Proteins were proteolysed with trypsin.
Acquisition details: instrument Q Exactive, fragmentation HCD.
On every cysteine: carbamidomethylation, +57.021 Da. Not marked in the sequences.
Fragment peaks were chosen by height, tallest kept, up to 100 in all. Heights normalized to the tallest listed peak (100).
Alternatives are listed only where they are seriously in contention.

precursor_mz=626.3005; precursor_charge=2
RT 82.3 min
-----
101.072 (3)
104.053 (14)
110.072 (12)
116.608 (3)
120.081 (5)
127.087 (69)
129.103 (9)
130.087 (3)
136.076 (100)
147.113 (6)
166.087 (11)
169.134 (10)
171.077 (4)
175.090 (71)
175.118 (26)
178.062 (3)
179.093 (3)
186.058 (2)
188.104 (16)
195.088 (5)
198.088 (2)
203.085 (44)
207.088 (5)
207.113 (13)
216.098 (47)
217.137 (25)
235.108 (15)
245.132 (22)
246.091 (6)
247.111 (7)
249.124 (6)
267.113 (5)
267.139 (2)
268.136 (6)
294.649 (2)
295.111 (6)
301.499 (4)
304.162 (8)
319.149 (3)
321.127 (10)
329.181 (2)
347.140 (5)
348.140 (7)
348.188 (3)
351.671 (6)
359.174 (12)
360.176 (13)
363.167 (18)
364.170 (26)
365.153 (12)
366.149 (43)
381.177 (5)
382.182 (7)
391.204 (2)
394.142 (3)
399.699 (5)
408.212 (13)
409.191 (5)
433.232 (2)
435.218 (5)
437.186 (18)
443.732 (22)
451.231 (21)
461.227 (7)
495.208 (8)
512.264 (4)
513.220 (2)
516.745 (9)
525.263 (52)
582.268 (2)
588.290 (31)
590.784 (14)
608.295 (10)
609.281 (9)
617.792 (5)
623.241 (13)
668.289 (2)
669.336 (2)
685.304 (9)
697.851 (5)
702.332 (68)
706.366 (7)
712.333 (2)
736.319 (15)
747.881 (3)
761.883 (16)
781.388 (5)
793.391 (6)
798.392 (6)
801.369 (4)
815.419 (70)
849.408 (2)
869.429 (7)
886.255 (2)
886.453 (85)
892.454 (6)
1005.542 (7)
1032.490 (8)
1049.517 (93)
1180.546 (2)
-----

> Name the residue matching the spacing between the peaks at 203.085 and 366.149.
Subtraction gives 163.064, which matches the residue mass of tyrosine (Y) (163.063).

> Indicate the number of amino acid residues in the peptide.
Residue count: 10.

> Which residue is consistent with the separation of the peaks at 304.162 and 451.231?
That is a gap of 147.069, so it matches phenylalanine (F) (residue mass 147.068).

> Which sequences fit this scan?
AMYALNHFER (confidence 99%)

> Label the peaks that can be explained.
104.053 → imm. M
110.072 → imm. H
120.081 → imm. F
136.076 → imm. Y
175.090 → a2
175.118 → y1
203.085 → b2
207.113 → internal YA-CO
235.108 → internal YA
295.111 → internal MY
304.162 → y2
348.140 → b3-H2O
351.671 → y5++
366.149 → b3
399.699 → y6-NH3++
408.212 → y6++
409.191 → a4
435.218 → y7-NH3++
437.186 → b4
443.732 → y7++
451.231 → y3
512.264 → internal LNHF
516.745 → y8-NH3++
525.263 → y8++
582.268 → y9-NH3++
588.290 → y4
590.784 → y9++
617.792 → parent-NH3++
685.304 → y5-NH3
702.332 → y5
798.392 → y6-NH3
801.369 → b7
815.419 → y6
869.429 → y7-NH3
886.453 → y7
1032.490 → y8-NH3
1049.517 → y8

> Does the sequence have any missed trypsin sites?
It has none.